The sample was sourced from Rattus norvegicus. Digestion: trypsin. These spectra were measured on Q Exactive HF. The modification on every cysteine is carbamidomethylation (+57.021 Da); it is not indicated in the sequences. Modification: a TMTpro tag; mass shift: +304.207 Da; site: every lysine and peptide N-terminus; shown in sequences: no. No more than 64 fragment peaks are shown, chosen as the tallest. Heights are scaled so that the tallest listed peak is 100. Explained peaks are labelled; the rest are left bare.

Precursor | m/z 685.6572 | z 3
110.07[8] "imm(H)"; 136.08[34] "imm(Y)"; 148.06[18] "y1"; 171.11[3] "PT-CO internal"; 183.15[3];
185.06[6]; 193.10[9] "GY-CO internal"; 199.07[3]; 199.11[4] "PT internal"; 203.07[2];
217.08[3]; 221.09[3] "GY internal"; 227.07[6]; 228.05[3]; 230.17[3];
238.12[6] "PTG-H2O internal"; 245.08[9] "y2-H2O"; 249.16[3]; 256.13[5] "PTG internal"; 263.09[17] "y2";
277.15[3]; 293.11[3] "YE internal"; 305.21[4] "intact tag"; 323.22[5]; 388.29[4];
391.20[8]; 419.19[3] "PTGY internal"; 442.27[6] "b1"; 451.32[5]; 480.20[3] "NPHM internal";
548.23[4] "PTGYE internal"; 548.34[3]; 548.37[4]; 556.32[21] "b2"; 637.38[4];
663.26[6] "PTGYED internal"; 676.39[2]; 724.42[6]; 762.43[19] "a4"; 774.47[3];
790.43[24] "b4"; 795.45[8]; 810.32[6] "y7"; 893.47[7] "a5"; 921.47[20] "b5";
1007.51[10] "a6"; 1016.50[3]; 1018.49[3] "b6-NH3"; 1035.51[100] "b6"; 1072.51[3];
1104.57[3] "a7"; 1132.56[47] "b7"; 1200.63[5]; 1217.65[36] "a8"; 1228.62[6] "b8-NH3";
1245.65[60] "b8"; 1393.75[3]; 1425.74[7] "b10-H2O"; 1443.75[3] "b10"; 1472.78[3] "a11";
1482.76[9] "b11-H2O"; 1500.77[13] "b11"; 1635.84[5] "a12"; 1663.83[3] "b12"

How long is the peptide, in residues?
The peptide is 15 residues long.

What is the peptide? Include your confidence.
HNPHMNPLPTGYEDE [99%]

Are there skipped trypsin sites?
Missed sites: 0.